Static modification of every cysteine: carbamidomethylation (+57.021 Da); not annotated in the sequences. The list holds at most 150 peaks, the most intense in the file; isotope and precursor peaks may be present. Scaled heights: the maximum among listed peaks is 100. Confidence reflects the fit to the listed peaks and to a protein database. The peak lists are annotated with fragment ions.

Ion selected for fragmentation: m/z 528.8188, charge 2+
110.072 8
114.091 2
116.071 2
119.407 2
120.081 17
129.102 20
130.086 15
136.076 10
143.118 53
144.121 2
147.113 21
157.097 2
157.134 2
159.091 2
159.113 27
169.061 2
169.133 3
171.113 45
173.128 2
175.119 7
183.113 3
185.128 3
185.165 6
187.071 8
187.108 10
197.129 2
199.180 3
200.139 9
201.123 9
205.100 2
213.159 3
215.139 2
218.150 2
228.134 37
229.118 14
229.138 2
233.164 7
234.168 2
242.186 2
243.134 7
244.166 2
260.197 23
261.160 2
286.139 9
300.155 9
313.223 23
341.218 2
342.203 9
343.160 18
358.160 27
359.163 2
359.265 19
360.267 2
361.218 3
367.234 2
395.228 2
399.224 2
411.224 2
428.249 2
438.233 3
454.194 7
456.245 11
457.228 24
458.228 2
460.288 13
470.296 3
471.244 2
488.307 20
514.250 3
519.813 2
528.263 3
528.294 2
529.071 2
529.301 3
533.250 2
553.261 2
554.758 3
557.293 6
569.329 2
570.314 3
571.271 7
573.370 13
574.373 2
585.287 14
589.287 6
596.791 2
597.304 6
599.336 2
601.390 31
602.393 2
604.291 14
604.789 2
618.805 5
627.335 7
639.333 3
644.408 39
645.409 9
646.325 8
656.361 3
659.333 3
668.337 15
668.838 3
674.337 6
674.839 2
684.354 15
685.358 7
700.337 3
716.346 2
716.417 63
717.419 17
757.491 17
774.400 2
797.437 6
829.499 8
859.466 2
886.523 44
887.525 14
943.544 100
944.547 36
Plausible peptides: no peptide assigned
Measured neutral mass: 1055.623 Da

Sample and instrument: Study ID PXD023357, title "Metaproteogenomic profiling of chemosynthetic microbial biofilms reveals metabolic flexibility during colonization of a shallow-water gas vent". Conditions of this sample: organism: microbial mat metagenome (Epsilon- and Gammaproteobacteria); material: filamentous microbial biofilm; setting: shallow-water marine gas vent, about 3 m depth; extract: total protein, Laemmli buffer and urea, in-gel trypsin digest; method: label-free nanoLC-MS/MS, C18, Q Exactive HF, data-dependent acquisition. The proteins were cleaved with trypsin.